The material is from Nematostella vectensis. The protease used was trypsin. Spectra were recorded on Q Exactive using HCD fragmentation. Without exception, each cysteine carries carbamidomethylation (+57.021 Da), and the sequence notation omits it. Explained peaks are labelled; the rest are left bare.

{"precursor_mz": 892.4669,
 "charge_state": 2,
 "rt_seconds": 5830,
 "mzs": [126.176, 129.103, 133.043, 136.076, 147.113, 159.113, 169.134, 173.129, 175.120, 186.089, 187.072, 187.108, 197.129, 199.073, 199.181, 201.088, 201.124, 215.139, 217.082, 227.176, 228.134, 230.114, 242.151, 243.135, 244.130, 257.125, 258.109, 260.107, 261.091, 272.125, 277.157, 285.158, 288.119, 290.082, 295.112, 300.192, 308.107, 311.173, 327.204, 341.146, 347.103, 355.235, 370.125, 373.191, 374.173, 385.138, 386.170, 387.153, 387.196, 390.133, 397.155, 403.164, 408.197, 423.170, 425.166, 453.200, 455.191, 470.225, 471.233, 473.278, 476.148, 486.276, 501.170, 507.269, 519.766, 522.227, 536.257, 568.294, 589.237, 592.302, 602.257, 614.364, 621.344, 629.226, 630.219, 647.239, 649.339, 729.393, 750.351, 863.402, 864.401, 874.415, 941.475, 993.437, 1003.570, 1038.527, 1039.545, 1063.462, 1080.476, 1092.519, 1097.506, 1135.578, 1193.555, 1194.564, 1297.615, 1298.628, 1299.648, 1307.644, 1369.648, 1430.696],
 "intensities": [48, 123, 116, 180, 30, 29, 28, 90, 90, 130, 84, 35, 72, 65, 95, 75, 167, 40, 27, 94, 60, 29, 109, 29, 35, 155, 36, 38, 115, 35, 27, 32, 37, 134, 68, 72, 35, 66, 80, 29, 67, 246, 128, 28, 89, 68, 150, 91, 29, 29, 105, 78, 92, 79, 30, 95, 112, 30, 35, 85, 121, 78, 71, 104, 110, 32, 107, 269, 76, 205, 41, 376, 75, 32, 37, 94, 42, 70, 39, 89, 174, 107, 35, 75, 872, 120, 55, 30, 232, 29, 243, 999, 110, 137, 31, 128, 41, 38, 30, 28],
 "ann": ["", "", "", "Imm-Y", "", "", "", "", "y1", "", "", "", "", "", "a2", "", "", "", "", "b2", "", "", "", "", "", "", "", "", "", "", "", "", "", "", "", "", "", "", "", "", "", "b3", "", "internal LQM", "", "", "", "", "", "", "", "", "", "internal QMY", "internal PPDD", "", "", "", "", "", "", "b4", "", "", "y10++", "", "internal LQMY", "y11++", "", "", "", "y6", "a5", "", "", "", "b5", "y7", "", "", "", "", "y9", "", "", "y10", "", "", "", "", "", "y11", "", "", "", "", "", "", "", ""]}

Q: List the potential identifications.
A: LLQMYPPPDDPAISAR, 99%

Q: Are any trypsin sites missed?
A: None present.

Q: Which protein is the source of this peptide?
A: AP-2 complex subunit alpha (NEMVEDRAFT_v1g236331, A7RH33), residues 263 to 278.

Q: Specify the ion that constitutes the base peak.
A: m/z 1135.578 is labelled y11, which refers to the last 11 residues (PPPDDPAISAR), charge 1+.